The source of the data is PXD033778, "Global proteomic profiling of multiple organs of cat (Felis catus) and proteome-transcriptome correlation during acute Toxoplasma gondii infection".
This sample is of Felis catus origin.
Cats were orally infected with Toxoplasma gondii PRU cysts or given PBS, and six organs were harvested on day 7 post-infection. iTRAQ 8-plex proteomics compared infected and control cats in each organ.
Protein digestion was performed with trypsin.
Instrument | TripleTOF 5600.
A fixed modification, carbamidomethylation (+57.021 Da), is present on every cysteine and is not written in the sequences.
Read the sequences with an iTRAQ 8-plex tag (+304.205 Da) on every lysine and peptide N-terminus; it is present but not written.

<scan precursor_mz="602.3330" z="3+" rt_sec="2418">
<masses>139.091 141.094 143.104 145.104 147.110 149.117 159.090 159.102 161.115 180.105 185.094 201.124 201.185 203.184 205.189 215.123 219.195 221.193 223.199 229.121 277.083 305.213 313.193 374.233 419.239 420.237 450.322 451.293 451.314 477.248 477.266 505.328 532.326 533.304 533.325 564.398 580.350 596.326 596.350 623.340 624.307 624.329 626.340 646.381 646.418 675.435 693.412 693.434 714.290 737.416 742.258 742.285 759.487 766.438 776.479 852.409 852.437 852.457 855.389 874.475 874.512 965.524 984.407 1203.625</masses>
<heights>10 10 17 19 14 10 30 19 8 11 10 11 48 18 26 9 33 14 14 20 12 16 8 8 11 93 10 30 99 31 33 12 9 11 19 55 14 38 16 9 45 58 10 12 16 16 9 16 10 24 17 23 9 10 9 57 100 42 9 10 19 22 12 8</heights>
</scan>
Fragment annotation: 451.314 [y1]; 564.398 [y2]; 693.434 [y3]; 420.237 [b1]; 477.266 [b2]; 624.329 [b3]; 737.416 [b4]; 852.437 [b5]; 965.524 [b6]; 675.435 [y3-H2O]; 776.479 [y4-CH4SO]; 596.326 [p-H2O^3+]; 305.213 [cleaved tag]
What it could be:
1. DGFIDLM[Oxidation]ELK (very strong)
Chemical formula: C67[13C]14H133N17[15N]2O24S; Calculated mass: 1803.9902 Da; Precursor mass error: -7.2 ppm; Intensity explained: 40%; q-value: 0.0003; Precursor neutral mass: 1803.977 Da; Order taken from the database: none